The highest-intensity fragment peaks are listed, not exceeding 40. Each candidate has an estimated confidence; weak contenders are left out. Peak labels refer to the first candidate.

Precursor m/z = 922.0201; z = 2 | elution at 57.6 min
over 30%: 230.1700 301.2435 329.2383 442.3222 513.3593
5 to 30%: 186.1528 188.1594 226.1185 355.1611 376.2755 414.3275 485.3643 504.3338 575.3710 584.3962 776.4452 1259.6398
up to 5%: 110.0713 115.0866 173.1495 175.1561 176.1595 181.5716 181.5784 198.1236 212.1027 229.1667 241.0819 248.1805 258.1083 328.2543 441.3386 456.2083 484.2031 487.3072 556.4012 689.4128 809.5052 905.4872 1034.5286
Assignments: 376.2755 = y1+, 504.3338 = y2+, 575.3710 = y3+, 689.4128 = y4+, 776.4452 = y5+, 905.4872 = y6+, 1034.5286 = y7+, 1259.6398 = y9+, 329.2383 = b1+, 442.3222 = b2+, 513.3593 = b3+, 584.3962 = b4+, 809.5052 = b6+, 487.3072 = y2-NH3+, 301.2435 = a1+, 414.3275 = a2+, 485.3643 = a3+, 556.4012 = a4+, 198.1236 = internal PQ-CO, 226.1185 = internal PQ, 258.1083 = internal QE, 355.1611 = internal PQE, 484.2031 = internal PQEE, 230.1700 = intact tag
Assignment: (tmt)-VLAAPQEESNAQK(tmt)
Reliability: 99%
Precursor error: +0.2 ppm
Backbone bonds with an ion: 11 of 12
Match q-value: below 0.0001
Protein's organism: Mus musculus
Measured neutral mass: 1842.026 Da
Order not shown by the fragments: P5-Q6

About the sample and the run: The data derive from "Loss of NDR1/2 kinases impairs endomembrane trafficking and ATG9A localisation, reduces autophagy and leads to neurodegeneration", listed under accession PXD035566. Sample species: Mus musculus. The sample: strain: C57BL/6J background; material: hippocampus; time: postnatal day 20; extract: total proteome (phospho-enrichment flow-through), high-pH reversed-phase fraction; tmt mix: 5 control and 5 Ndr1/2 double knockout hippocampi; fraction: high-pH fraction 4. Proteins were cut into peptides with trypsin. Instrument: Orbitrap Eclipse, HCD.